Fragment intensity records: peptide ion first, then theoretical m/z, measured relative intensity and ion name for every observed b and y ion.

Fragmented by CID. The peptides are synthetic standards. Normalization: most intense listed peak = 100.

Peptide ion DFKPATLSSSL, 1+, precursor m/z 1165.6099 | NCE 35
391.198 3 b3
488.250 1 b4
506.282 2 y5
559.287 6 b5
607.330 3 y6
660.335 9 b6
678.367 2 y7
773.419 36 b7
775.420 95 y8
860.451 19 b8
903.515 27 y9
947.483 20 b9
1034.515 24 b10
1050.583 100 y10

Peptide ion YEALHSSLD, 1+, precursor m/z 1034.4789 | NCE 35
364.150 2 b3
477.234 1 b4
558.252 26 y5
614.293 37 b5
671.336 9 y6
701.325 38 b6
742.373 25 y7
788.357 28 b7
871.416 2 y8
901.441 100 b8

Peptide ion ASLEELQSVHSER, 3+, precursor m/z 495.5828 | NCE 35
159.076 6 b2
264.630 2 y4^2
272.160 2 b3
314.164 2 y5^2
357.680 22 y6^2
391.194 2 y3
401.203 9 b4
421.709 16 y7^2
478.251 43 y8^2
528.253 4 y4
530.246 5 b5
542.773 83 y9^2
607.294 98 y10^2
643.330 22 b6
655.815 2 b12^2
663.836 100 y11^2
707.352 28 y12^2
714.353 2 y6
771.388 4 b7

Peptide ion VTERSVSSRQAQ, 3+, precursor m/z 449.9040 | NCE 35
147.076 10 y1
201.123 13 b2
218.114 2 y2
243.637 3 b4^2
251.640 2 y4^2
287.153 2 b5^2
295.156 3 y5^2
330.166 5 b3
336.687 29 b6^2
338.672 28 y6^2
346.172 2 y3
380.203 9 b7^2
388.206 3 y7^2
423.719 6 b8^2
431.723 23 y8^2
486.267 3 b4
501.770 12 b9^2
502.273 10 y4
509.773 8 y9^2
565.799 32 b10^2
573.299 42 b5
574.294 100 y10^2
589.305 22 y5
601.318 60 b11^2
624.818 56 y11^2
672.367 15 b6
676.337 47 y6
759.400 2 b7

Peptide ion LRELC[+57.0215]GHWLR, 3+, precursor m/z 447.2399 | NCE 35
175.119 12 y1
200.121 1 b3^2
237.645 3 y3^2
256.663 2 b4^2
270.192 2 b2
288.203 22 y2
306.174 27 y4^2
334.685 9 y5^2
365.189 3 b6^2
399.235 9 b3
414.700 12 y6^2
433.719 37 b7^2
471.242 13 y7^2
474.282 100 y3
512.319 21 b4
526.758 27 b8^2
535.764 9 y8^2
583.300 13 b9^2
611.341 14 y4
613.814 5 y9^2
668.363 20 y5
672.350 10 b5
729.371 36 b6
828.393 2 y6
866.430 7 b7

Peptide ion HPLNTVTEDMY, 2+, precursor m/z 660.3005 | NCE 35
235.119 3 b2
313.122 9 y2
348.203 3 b3
382.208 1 b7^2
428.149 9 y3
446.730 2 b8^2
462.246 3 b4
504.243 67 b9^2
557.191 7 y4
563.294 3 b5
569.763 100 b10^2
757.307 2 y6
763.410 17 b7
858.355 2 y7
892.452 21 b8
972.398 3 y8
1007.479 71 b9
1085.482 1 y9
1138.520 51 b10

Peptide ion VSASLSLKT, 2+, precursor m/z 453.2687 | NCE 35
187.108 38 b2
248.160 32 y2
258.145 2 b3
345.177 18 b4
360.219 12 y7^2
361.245 10 y3
393.740 45 b8^2
403.735 2 y8^2
448.277 5 y4
458.261 48 b5
545.293 5 b6
561.361 40 y5
648.393 35 y6
658.377 25 b7
719.430 100 y7
786.472 75 b8
806.462 40 y8

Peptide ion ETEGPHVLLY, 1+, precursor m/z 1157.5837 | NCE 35
644.377 2 y5
651.273 12 b6
741.429 4 y6
750.342 54 b7
798.451 11 y7
863.426 61 b8
927.493 2 y8
976.510 100 b9
1028.541 4 y9

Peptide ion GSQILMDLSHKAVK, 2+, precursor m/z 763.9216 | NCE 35
246.181 6 y2
273.119 15 b3
317.218 17 y3
386.203 23 b4
445.313 14 y4
499.287 20 b5
514.781 2 y9^2
541.769 1 b10^2
571.324 14 y10^2
582.372 21 y5
605.816 6 b11^2
627.866 12 y11^2
630.328 12 b6
641.335 47 b12^2
669.404 34 y6
690.869 100 b13^2
691.895 18 y12^2
735.411 37 y13^2
745.355 42 b7
782.488 43 y7
858.439 10 b8
897.515 60 y8
945.471 8 b9
1028.556 95 y9
1082.530 12 b10
1141.640 65 y10
1210.625 28 b11
1254.724 10 y11
1281.662 12 b12
1380.730 19 b13